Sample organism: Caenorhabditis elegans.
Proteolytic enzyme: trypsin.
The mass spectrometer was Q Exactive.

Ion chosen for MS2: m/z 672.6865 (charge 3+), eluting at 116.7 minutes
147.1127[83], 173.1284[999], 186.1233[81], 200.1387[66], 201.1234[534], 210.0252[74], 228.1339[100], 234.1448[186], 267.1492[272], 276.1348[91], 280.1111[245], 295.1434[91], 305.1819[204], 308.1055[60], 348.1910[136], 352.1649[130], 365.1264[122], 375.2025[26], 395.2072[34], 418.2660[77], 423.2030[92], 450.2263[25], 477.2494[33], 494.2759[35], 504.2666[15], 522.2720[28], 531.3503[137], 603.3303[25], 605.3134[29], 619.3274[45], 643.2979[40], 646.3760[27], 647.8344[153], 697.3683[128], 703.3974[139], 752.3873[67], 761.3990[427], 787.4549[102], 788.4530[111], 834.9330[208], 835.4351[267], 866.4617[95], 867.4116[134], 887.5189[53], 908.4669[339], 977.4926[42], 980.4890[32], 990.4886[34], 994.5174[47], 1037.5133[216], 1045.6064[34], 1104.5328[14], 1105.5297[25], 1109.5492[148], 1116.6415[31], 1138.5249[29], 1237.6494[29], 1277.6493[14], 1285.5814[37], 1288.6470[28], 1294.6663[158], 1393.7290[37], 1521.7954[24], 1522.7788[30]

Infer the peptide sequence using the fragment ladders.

With m/z 672.6865 and charge 3+, the precursor has a neutral mass of 2015.038 Da.

y-ion series, C-terminus onward, starting at 19.018 (water plus a proton):
y1 147.1127: +128.0949 = K
y2 234.1448: +87.0321 = S
y3 305.1819: +71.0371 = A
y4 418.2660: +113.0841 = L/I
y5 531.3503: +113.0843 = L/I
y6 646.3760: +115.0257 = D
y7 703.3974: +57.0214 = G
y8 866.4617: +163.0643 = Y
y9 994.5174: +128.0557 = Q
y10 1109.5492: +115.0318 = D
y11 1237.6494: +128.1002 = K
y12 1294.6663: +57.0169 = G
y13 1393.7290: +99.0627 = V
y 1521.7954: +128.0664 = possibly Q, or A + G
From the final y ion to the whole peptide (MH+): 494.25 = residues not identified by this step

b series | from N-terminus | start H+ (1.007):
b2 201.1234: +200.1161 = possibly L/I + S, or T + V
b3 348.1910: +147.0676 = F

b 348.1910 plus y 1521.7954 differs from the neutral mass plus two protons by 147.07 = F

Putting the steps together: [200.1161 Da]FF[128.0664 Da]VGKDQYGDLLASK. This is not a full sequence. L = Leu or Ile.

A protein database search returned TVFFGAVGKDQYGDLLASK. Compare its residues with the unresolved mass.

200.1161 Da is TV, whose residues add up to 200.116.
128.0664 Da is GA, whose residues add up to 128.059.
Calculated mass 2015.036 Da; observed 2015.038 Da.

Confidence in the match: firm
What each peak is: 173.1284 [a(2)]; 201.1234 [b(2)]; 761.3990 [y(15)^2+]; 908.4669 [y(17)^2+]; 267.1492 [int. FF-28]; 835.4351 [y(16)^2+ M+1]; 834.9330 [y(16)^2+]; 305.1819 [y(3)]; 234.1448 [y(2)]; 1294.6663 [y(12)]; 647.8344 [y(12)^2+]; 1109.5492 [y(10)]; 703.3974 [y(7)]; 531.3503 [y(5)]; 348.1910 [b(3)]; 352.1649 [int. FFG]; 697.3683 [y(13)^2+]; 228.1339 [int. GAV]; 866.4617 [y(8)]; 423.2030 [int. FFGA]; 276.1348 [int. FGA]; 295.1434 [int. FF]; 147.1127 [y(1)]; 186.1233 [int. GK]; 418.2660 [y(4)]; 752.3873 [y(15)-18^2+]; 994.5174 [y(9)]; 619.3274 [y(11)^2+]; 977.4926 [y(9)-17]; 1393.7290 [y(13)]; 477.2494 [b(4)-18]; 1237.6494 [y(11)]; 605.3134 [b(6)-18]; 646.3760 [y(6)]; 375.2025 [int. FGAV]; 1521.7954 [y(15)]